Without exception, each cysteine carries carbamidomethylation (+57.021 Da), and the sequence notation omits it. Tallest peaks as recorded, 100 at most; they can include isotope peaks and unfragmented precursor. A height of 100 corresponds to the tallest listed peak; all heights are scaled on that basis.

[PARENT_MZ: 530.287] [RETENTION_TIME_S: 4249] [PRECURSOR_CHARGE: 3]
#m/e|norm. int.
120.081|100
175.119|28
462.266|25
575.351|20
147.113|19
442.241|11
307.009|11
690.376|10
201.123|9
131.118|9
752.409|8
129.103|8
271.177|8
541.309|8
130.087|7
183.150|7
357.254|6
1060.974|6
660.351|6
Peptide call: IGRDVPGGFDLSSLR (confidence 99%)
PTMs: none | Calculated mass: 1587.8369 Da | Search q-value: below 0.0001 | Precursor neutral mass: 1587.839 Da
Interpreted peaks: 120.081 is immonium F | 175.119 is y1 | 201.123 is int(LS) | 271.177 is y2-NH3 | 442.241 is b4 | 462.266 is y4 | 541.309 is b5 | 575.351 is y5 | 690.376 is y6 | 752.409 is b8

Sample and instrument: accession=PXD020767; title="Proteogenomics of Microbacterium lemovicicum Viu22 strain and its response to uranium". Sample species: Microbacterium sp. LEw-1055. Sample conditions: strain: Viu22. Digestion of the proteins employed trypsin. Instrument of acquisition: Q Exactive HF.